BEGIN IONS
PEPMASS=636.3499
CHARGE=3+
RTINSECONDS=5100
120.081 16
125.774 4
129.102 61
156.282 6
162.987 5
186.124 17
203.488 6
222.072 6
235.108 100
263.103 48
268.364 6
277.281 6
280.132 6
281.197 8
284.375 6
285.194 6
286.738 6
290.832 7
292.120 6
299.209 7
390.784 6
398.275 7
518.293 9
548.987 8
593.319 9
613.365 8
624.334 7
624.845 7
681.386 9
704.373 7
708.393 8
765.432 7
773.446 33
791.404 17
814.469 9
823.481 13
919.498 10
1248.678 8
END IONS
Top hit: DFVGKISQLKSWKSGNL
Match confidence: very likely
Matched intensity: 57%
Protein: LOW QUALITY PROTEIN: baculoviral IAP repeat-containing protein 6-like (LOC113492500, A0A7E5VBV7)
Position in protein: 616-632
Organism: Trichoplusia ni
Observed mass: 1906.028 Da
Stretches of unproven order: D1-F2, G4-L9, K13-L17
Fragment annotation: {"518.293": "y5", "704.373": "y6", "791.404": "y7", "919.498": "y8", "773.446": "y14++", "548.987": "y15+++", "263.103": "b2", "814.469": "y15-NH3++", "235.108": "a2", "186.124": "internal-GK", "285.194": "internal-VGK", "299.209": "internal-GKI", "398.275": "internal-VGKI", "120.081": "Imm-F"}

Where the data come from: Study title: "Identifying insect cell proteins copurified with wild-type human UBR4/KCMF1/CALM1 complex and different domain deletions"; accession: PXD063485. The sample originates from Trichoplusia ni. Recorded for this sample: strain: High Five cells; material: purified recombinant human UBR4/KCMF1/CALM1 complex with copurified insect proteins; extract: HisTrap affinity and size-exclusion purification. Protease for the digest: Asp-N. MS instrument: Orbitrap Exploris 480 | fragmentation: HCD.